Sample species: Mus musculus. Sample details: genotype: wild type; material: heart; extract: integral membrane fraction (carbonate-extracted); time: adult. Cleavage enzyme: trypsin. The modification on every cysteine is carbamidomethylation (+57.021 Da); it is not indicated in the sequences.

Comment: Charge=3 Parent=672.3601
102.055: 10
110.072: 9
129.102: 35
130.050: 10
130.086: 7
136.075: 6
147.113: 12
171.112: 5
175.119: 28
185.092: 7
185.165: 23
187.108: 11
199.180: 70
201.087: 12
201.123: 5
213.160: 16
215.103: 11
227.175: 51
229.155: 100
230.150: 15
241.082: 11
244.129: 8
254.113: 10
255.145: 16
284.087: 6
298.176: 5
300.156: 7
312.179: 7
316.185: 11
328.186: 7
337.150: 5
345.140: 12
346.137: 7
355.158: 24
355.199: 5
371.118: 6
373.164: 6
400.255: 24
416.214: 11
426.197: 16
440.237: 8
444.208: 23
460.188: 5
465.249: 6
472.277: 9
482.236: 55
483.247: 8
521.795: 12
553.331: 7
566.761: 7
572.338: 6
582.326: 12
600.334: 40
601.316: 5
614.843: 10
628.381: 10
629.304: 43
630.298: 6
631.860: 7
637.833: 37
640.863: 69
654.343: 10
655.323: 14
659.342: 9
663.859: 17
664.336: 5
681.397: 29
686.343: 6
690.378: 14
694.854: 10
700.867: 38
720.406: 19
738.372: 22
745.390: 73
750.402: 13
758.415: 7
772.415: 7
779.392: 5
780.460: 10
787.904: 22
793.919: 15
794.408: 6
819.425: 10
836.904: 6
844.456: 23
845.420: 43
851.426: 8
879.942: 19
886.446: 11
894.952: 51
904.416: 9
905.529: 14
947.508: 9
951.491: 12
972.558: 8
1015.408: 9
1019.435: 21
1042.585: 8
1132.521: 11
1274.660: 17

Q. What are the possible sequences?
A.
1) ILVDVSNPTEKEHLQHR (confidence 99%)

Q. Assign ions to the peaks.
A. 102.055 (imm(E)); 110.072 (imm(H)); 175.119 (y1); 199.180 (a2); 227.175 (b2); 312.179 (y2); 328.186 (internal-LVD); 440.237 (y3); 637.833 (y10^2); 654.343 (b12-H2O^2); 686.343 (y11-NH3^2); 690.378 (y5); 694.854 (y11^2); 738.372 (y12^2); 779.392 (y13-NH3^2); 787.904 (y13^2); 819.425 (y6); 836.904 (y14-NH3^2); 845.420 (y14^2); 886.446 (y15-NH3^2); 894.952 (y15^2); 947.508 (y7); 951.491 (y16^2); 1274.660 (y10)

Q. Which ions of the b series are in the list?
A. b2.

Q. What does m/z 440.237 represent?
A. Ion: y3. m/z: 440.237. Corresponds to the last 3 residues (QHR), charge 1+.